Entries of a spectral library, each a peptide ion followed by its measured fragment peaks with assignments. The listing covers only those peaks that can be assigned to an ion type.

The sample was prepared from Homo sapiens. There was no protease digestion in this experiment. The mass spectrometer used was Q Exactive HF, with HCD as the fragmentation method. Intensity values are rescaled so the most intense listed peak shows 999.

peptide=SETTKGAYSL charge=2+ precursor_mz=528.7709
74.061 152 Imm-T
84.046 125 Imm-E-H2O
84.082 655 Imm-K-NH3
86.098 999 Imm-L/I
101.072 55 internal GA-CO
102.056 147 Imm-E
129.067 34 internal GA
132.103 630 y1
136.077 346 Imm-Y
185.094 45 internal TT-H2O
189.089 800 a2
199.073 32 b2-H2O
201.125 110 y2-H2O
203.105 31 internal TT
217.084 514 b2
219.136 501 y2
230.152 47 internal TK
251.105 42 internal YS
318.133 46 b3
382.201 33 y3
401.170 64 b4-H2O
420.228 68 internal KGAY
638.356 65 y6
675.336 70 b7
739.407 75 y7
820.389 53 b8-H2O
822.444 36 y8-H2O
838.400 47 b8
840.454 191 y8
907.425 60 b9-H2O
Probability: 99%

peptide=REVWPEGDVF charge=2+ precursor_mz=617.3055
102.056 13 Imm-E
112.088 10 Imm-R-NH3
120.082 371 Imm-F
159.093 25 Imm-W
166.088 453 y1
173.057 23 internal GD
187.110 71 internal DV-CO
199.110 32 internal PE-CO
215.105 19 internal DV
227.105 121 internal PE
265.157 98 y2
272.126 27 internal GDV
284.127 33 internal PEG
286.155 45 b2
302.101 21 internal EGD
334.683 40 b5++
357.229 43 a3
385.224 97 b3
399.155 313 internal PEGD
427.717 18 b7++
498.224 57 internal PEGDV
543.310 136 a4
554.278 10 b4-NH3
571.304 561 b4
645.295 15 y6-H2O
663.305 45 y6
769.407 29 a6
797.402 98 b6
854.425 41 b7
951.443 21 b8-H2O
952.427 41 b8-NH3
969.452 999 b8
1040.527 16 a9
1068.522 75 b9
Probability: 99%

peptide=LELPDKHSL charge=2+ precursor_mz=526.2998
84.046 54 Imm-E-H2O
84.082 176 Imm-K-NH3
86.098 960 Imm-L/I
102.056 105 Imm-E
110.073 106 Imm-H
132.103 182 y1
183.151 17 internal LP-CO
185.094 16 internal PD-CO
201.126 38 y2-H2O
211.146 13 internal LP
213.089 41 internal PD
215.141 511 a2
219.136 80 y2
225.100 39 internal HS
225.126 12 b2-H2O
243.136 999 b2
266.164 18 internal KH
338.185 49 y3-H2O
341.185 94 internal PDK
356.196 164 y3
356.221 44 b3
396.227 31 y7-H2O++
405.232 127 y7++
451.742 13 b8-H2O++
454.271 39 internal LPDK
460.748 50 b8++
466.280 28 y4-H2O
469.755 28 y8++
478.244 44 internal PDKH
484.292 71 y4
517.291 22 prec-H2O++
565.278 53 internal PDKHS
599.320 29 y5
791.442 17 y7-H2O
809.458 105 y7
815.450 22 b7-H2O
920.490 12 b8
938.508 12 y8
Probability: 99%

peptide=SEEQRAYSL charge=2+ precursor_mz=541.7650
84.046 167 Imm-E-H2O
86.098 798 Imm-L/I
101.072 128 Imm-Q
102.056 206 Imm-E
112.088 47 Imm-R-NH3
132.103 547 y1
136.077 596 Imm-Y
189.089 999 a2
199.073 44 b2-H2O
201.125 216 y2-H2O
217.084 721 b2
219.136 517 y2
609.343 79 y5
630.293 96 b5
673.330 43 a6
701.327 158 b6
737.401 186 y6
836.399 147 a7
848.436 70 y7-H2O
864.393 182 b7
866.447 433 y7
923.428 39 a8
951.426 69 b8
Probability: 99%